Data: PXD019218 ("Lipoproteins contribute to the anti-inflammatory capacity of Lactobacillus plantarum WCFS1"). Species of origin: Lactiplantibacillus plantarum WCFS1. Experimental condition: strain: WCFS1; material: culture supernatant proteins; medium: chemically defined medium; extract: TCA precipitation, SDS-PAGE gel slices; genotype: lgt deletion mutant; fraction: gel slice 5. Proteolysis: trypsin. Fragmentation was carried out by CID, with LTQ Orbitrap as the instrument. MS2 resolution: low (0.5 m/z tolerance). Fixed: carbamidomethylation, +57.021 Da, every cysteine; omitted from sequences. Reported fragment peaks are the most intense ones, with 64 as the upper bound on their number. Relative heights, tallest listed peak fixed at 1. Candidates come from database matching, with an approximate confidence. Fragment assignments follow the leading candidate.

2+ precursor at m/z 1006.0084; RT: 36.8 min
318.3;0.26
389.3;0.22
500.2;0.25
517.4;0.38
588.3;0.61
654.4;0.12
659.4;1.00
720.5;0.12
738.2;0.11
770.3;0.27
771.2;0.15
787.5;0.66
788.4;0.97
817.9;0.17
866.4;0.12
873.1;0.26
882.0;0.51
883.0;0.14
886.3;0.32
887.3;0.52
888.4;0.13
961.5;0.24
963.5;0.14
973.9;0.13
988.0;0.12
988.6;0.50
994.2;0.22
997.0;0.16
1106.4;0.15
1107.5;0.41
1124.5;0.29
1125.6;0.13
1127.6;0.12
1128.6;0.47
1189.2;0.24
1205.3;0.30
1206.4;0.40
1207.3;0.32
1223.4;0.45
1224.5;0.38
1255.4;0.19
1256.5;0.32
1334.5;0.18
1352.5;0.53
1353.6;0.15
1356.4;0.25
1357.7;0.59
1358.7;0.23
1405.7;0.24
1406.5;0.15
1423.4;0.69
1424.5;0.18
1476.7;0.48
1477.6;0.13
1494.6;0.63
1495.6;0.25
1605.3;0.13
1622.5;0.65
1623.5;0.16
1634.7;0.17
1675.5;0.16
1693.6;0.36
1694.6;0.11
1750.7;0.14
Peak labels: 318.3 is y3 +GNK | 389.3 is y4 +A | 517.4 is y5 +Q | 588.3 is y6 +A | 659.4 is y7 +A | 788.4 is y8 +Q[+0.9840] | 887.3 is y9 +V | 1128.6 is y11 +QL | 1256.5 is y12 +Q | 1357.7 is y13 +T | 1634.7 is y15 +NY | 817.9 is y15^2 | 882.0 is y16^2 +Q | 654.4 is b5 | 1124.5 is b9 | 1223.4 is b10 +V | 1352.5 is b11 +Q[+0.9840] | 1423.4 is b12 +A | 1494.6 is b13 +A | 1622.5 is b14 +Q | 1693.6 is b15 +A | 1750.7 is b16 +G | 500.2 is y5-17 | 770.3 is y8-18 | 738.2 is b6-17 | 866.4 is b7-17 | 994.2 is b8-17 | 1106.4 is b9-18 | 1334.5 is b11-18 | 997.0 is parent-18^2 | 771.2 is y8-18 13C | 888.4 is y9 13C | 1125.6 is b9 13C | 1224.5 is b10 13C | 1353.6 is b11 13C | 1358.7 is y13 13C | 1424.5 is b12 13C | 1495.6 is b13 13C | 1623.5 is b14 13C | 1694.6 is b15 13C
Top hit: TFQNYTQQLVQ[+0.9840]AAQAGNK (prob. 0.75); else TFQNYTQQ[+0.9840]LVQAAQAGNK (prob. 0.15)
Positional isomers that this scan does not fully resolve.
Species: Lactiplantibacillus plantarum
Neutral mass: 2010.002 Da